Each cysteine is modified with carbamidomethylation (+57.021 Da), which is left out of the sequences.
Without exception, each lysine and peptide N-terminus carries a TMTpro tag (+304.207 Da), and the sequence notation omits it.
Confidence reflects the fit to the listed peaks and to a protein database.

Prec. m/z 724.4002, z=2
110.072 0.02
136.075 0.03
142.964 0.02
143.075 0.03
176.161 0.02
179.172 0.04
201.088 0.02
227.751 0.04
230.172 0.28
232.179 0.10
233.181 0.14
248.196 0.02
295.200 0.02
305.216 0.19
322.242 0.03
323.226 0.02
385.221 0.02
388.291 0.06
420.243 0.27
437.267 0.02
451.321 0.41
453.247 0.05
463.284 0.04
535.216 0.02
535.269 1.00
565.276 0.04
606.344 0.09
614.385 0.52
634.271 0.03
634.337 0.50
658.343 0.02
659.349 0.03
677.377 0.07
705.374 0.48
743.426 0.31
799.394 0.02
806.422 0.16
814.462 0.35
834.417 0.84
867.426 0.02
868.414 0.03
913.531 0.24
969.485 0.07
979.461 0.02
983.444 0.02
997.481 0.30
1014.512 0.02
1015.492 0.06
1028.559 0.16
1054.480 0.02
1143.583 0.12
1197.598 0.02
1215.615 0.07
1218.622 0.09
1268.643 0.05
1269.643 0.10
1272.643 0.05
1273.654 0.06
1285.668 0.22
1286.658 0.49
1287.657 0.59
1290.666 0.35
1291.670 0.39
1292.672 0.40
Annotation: {"136.075": "imm Y", "201.088": "internal AE", "305.216": "cleaved tag", "420.243": "b1", "451.321": "y1", "535.269": "b2", "606.344": "a3", "614.385": "y2", "634.337": "b3", "677.377": "a4", "705.374": "b4", "743.426": "y3", "806.422": "a5", "814.462": "y4", "834.417": "b5", "913.531": "y5", "969.485": "a6", "979.461": "b6-H2O", "997.481": "b6", "1028.559": "y6"}
Leading candidate: DDVAEYK (confidence 0.99)
Modified residues: only the fixed ones
Elemental formula: C52[13C]14H104N10[15N]4O21
Bond coverage: 6 of 6
Protein: Bystin (BYSL, Q13895)
Taxon: Homo sapiens

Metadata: The sample was taken from Homo sapiens. The sample: material: cells. Proteins were digested with trypsin. Which fragmentation method? HCD.